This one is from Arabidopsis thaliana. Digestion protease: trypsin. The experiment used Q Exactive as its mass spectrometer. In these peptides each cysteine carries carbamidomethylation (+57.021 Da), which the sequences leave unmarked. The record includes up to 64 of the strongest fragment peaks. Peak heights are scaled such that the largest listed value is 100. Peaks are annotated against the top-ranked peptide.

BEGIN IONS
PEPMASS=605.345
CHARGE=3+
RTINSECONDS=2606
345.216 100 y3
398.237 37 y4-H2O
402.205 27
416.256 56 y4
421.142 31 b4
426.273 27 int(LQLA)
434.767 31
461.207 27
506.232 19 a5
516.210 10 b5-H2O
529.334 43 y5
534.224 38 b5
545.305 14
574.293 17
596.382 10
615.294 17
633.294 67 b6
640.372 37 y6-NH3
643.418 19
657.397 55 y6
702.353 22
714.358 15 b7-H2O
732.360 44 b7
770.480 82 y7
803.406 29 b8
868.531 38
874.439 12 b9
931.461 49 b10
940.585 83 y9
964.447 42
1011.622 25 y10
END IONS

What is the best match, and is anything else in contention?
SAM[+15.9949]DIVVAAGLLQLAPTK - 99%

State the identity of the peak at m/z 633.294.
At m/z 633.294 the ion is b6, which denotes the first 6 residues (SAMDIV), charge 1+.